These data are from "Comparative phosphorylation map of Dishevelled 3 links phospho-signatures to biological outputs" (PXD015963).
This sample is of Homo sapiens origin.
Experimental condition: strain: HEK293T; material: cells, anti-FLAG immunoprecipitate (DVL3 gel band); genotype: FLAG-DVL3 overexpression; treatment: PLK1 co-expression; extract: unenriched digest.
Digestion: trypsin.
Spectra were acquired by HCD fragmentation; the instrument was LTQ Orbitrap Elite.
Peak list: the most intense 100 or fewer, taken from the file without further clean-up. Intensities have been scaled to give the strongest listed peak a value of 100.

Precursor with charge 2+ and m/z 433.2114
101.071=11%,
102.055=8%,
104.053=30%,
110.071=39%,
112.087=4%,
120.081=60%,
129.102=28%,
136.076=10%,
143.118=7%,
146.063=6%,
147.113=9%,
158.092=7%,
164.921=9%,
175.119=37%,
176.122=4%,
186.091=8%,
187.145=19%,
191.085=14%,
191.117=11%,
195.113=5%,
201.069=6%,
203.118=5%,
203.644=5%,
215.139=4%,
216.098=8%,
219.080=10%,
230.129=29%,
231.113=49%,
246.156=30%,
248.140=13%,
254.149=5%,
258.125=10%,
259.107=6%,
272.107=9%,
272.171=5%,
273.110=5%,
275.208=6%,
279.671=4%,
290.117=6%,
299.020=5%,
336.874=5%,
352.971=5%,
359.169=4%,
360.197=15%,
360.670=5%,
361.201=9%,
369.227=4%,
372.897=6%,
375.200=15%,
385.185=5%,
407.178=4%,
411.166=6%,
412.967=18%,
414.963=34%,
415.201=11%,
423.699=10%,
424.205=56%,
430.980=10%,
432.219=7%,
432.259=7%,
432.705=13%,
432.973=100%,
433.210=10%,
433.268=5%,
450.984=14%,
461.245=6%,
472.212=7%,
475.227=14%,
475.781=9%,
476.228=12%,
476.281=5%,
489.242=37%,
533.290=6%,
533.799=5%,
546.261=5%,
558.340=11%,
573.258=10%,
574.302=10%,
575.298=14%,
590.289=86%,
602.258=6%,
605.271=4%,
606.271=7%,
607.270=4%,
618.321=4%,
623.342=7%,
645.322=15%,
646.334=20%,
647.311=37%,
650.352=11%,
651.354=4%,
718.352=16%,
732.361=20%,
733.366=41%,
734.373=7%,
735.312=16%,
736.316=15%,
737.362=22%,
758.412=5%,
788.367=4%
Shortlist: {"QFTNEAR": "secure"}
Modified residues: none; Molecular formula: C36H56N12O13; Mass error: -0.8 ppm; Cleavages seen: 6 of 6; Species: Homo sapiens; Cleavage: one end was not made by the enzyme; Residues whose order the peaks leave open: none
Marked peaks:
  101.071 a1
  102.055 immonium E
  112.087 immonium R-NH3
  120.081 immonium F
  158.092 y1-NH3
  175.119 y1
  176.122 y1 isotope
  246.156 y2
  248.140 a2
  258.125 b2-H2O
  259.107 b2-NH3
  359.169 b3-H2O
  360.670 y6-NH3^2
  375.200 y3
  424.205 prec-H2O^2
  433.210 prec^2
  472.212 y4-NH3
  489.242 y4
  590.289 y5
  602.258 b5-H2O
  737.362 y6